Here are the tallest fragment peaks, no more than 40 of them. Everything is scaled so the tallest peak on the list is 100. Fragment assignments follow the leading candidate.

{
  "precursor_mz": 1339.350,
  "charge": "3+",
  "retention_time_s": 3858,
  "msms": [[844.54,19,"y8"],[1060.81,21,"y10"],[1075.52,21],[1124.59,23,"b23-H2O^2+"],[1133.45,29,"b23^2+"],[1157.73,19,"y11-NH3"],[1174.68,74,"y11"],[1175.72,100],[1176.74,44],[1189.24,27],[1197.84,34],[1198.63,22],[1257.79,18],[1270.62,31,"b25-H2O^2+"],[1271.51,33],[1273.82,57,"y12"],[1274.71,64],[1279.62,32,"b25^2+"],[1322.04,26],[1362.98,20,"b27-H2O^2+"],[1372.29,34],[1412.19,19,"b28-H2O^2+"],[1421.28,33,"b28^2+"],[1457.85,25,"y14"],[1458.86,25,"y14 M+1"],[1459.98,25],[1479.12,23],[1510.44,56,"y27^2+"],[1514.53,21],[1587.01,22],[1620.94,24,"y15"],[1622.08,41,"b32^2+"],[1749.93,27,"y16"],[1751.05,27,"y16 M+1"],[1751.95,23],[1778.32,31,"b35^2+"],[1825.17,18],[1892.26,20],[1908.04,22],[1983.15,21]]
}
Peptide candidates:
1. VIGVGGGGN[+0.9840]NAVNRMIENEVQGVEYIAVNTDAQALNLSK as its M+1 isotope | 0.15
2. VIGVGGGGNNAVNR[+0.9840]MIEN[+0.9840]EVQGVEYIAVNTDAQALNLSK | 0.10
3. VIGVGGGGNNAVNR[+0.9840]MIENEVQ[+0.9840]GVEYIAVNTDAQALNLSK | 0.05
4. VIGVGGGGNN[+0.9840]AVNR[+0.9840]MIENEVQGVEYIAVNTDAQALNLSK | 0.05
Precursor neutral mass: 4015.028 Da (M+1 peak)

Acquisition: The material is from Bacillus subtilis subsp. subtilis str. 168. The sample: strain: 168 trp+; material: cells (intracellular proteins); extract: Lys-C digest; method: LTQ Orbitrap Elite, CID. Spectra were acquired by CID fragmentation. Low-resolution MS/MS; allow 0.5 m/z on fragment masses.